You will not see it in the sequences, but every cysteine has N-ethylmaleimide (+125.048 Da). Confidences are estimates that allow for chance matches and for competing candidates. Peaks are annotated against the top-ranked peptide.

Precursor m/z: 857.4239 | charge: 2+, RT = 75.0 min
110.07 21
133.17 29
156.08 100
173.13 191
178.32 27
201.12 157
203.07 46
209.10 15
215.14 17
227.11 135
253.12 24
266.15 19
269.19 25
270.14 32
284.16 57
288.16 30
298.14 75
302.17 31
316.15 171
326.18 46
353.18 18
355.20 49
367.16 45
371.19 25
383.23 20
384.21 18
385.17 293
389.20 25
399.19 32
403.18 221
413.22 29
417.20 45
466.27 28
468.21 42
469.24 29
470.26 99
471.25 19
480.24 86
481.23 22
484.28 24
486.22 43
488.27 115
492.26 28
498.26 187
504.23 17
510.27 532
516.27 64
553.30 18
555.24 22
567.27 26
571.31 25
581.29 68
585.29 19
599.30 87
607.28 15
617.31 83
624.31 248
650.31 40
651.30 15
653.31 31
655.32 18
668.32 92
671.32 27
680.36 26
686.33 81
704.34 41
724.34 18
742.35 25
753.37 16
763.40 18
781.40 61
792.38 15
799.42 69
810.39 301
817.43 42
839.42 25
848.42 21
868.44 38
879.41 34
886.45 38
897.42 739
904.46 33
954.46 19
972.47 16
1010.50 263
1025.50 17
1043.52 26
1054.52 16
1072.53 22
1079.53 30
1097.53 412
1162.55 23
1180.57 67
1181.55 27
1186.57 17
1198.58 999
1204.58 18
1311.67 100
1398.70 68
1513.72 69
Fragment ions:
- y(1), 156.08
- y(2), 227.11
- y(3), 326.18
- y(4), 413.22
- y(5), 510.27
- y(6), 624.31
- y(7), 810.39
- y(8), 897.42
- y(9), 1010.50
- y(10), 1097.53
- y(11), 1198.58
- y(12), 1311.67
- y(13), 1398.70
- y(14), 1513.72
- b(2), 201.12
- b(3), 316.15
- b(4), 403.18
- b(5), 516.27
- b(6), 617.31
- b(7), 704.34
- b(8), 817.43
- b(9), 904.46
- b(11), 1204.58
- y(2)-H2O, 209.10
- y(5)-H2O, 492.26
- y(6)-NH3, 607.28
- y(7)-H2O, 792.38
- y(8)-H2O, 879.41
- y(10)-H2O, 1079.53
- y(11)-H2O, 1180.57
- y(11)-NH3, 1181.55
- b(3)-H2O, 298.14
- b(4)-H2O, 385.17
- b(5)-H2O, 498.26
- b(6)-H2O, 599.30
- b(7)-H2O, 686.33
- b(8)-H2O, 799.42
- b(9)-H2O, 886.45
- b(10)-H2O, 1072.53
- b(11)-H2O, 1186.57
- a(2), 173.13
- a(3), 288.16
- a(5), 488.27
- prec-H2O++, 848.42
- internal-DS, 203.07
- internal-IT, 215.14
- internal-PSV-H2O, 266.15
- internal-PSV, 284.16
- internal-SIT, 302.17
- internal-PSVA, 355.20
- internal-SITS, 389.20
- internal-DSIT, 417.20
- H immonium, 110.07
Likeliest peptide: SLDSITSLSWNPSVAH
How sure: very high, 99%
Competing matches: none close
PTMs: none; Molecular formula: C75H116N20O26; Monoisotopic mass: 1712.8370 Da; Mass error: -2.2 ppm; Backbone bonds with an ion: 14 of 15; Neutral mass: 1712.833 Da

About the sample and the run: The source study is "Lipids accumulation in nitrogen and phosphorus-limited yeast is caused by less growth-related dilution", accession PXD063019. The study covers Yarrowia lipolytica and Rhodotorula toruloides. Conditions of this sample: strain: IFO0880; material: cells; method: label-free data-dependent acquisition, Orbitrap Fusion Lumos. Protease: trypsin. Tandem mass spectra were obtained by HCD.